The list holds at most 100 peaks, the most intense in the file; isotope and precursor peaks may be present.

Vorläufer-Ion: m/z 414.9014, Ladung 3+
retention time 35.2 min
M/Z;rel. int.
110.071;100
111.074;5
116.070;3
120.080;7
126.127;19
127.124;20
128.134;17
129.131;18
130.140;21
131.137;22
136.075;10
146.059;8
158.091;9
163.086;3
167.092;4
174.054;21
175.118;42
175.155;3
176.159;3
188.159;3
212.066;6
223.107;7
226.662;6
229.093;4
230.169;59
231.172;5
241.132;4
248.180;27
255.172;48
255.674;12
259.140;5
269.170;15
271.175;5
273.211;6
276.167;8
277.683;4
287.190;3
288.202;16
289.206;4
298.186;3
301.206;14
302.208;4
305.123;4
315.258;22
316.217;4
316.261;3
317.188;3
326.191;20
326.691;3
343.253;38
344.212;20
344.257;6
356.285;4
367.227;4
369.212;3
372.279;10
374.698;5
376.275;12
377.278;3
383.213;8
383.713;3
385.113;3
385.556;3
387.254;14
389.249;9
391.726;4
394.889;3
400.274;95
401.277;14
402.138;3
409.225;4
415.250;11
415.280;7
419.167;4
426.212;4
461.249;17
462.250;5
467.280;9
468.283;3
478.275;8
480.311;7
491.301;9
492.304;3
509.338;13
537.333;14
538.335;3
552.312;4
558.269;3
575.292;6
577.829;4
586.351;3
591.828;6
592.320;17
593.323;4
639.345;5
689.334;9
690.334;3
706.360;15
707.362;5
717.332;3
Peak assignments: 110.07: immonium H, 111.07: immonium H M+1, 126.13: reporter ion, 127.12: reporter ion, 128.13: reporter ion, 129.13: reporter ion, 130.14: reporter ion, 131.14: reporter ion, 158.09: y1-17, 175.12: y1, 229.09: int. NN, 230.17: intact tag, 231.17: intact tag M+1, 269.17: b3^2, 271.18: y2-17, 288.20: y2, 289.21: y2 M+1, 305.12: int. NW(kyn), 315.26: a1, 316.26: a1 M+1, 317.19: b4-18^2, 326.19: b4^2, 326.69: b4^2 M+1, 343.25: b1, 344.26: b1 M+1, 372.28: a2, 374.70: b5-17^2, 383.21: b5^2, 383.71: b5^2 M+1, 400.27: b2, 401.28: b2 M+1, 409.23: prec-17^3, 419.17: int. NNW(kyn), 461.25: y3-17, 462.25: y3-17 M+1, 478.28: y3, 509.34: a3, 537.33: b3, 538.34: b3 M+1, 575.29: y4-17, 592.32: y4, 593.32: y4 M+1, 689.33: y5-17, 690.33: y5-17 M+1, 706.36: y5, 707.36: y5 M+1
Top candidate: (tmt)-LGHNNW(kyn)LR - 90%
Modifications: a TMT 6/10/11-plex tag on the N-terminus and oxidation to kynurenine on W6
Cleavages seen: 7 of 7
Measured neutral mass: 1241.682 Da
Residues the ladder does not order: none

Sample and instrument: The study's record names Homo sapiens and Mus musculus. Sample conditions: method: TMT isobaric labelling, high pH reversed-phase fractionation, nanoLC-MS/MS DDA; fraction: fraction 3. The protein sample was treated with trypsin for digestion. MS2 fragmentation method: HCD.